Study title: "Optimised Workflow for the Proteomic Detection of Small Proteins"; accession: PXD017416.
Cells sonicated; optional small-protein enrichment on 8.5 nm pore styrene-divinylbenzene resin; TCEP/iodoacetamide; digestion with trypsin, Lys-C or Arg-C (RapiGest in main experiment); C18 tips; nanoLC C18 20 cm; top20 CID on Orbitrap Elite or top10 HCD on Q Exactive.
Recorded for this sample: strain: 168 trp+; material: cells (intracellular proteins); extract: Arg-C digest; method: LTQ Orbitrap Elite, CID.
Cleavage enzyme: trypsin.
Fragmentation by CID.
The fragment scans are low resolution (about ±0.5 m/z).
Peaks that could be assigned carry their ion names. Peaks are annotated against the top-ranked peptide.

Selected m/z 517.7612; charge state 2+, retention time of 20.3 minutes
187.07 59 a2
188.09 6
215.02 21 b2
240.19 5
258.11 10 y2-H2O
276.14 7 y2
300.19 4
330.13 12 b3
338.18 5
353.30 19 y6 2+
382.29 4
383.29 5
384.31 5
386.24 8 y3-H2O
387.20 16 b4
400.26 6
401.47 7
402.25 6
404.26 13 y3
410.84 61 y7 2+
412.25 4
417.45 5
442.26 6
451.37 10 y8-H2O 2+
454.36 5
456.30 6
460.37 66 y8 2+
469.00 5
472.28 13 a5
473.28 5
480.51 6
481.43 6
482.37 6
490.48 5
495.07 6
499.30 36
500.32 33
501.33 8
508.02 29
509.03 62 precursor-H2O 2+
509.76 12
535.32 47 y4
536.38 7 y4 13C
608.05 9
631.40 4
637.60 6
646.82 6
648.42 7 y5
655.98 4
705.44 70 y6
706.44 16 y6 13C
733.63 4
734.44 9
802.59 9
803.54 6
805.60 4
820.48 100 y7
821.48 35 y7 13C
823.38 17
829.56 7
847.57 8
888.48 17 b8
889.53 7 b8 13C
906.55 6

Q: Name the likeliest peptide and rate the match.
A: DVDGIMKEK (confidence 99%)

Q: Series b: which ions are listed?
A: b2, b3, b4 and b8.

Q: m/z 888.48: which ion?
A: The ion observed at m/z 888.48 is b8. It represents the first 8 residues (DVDGIMKE), charge 1+.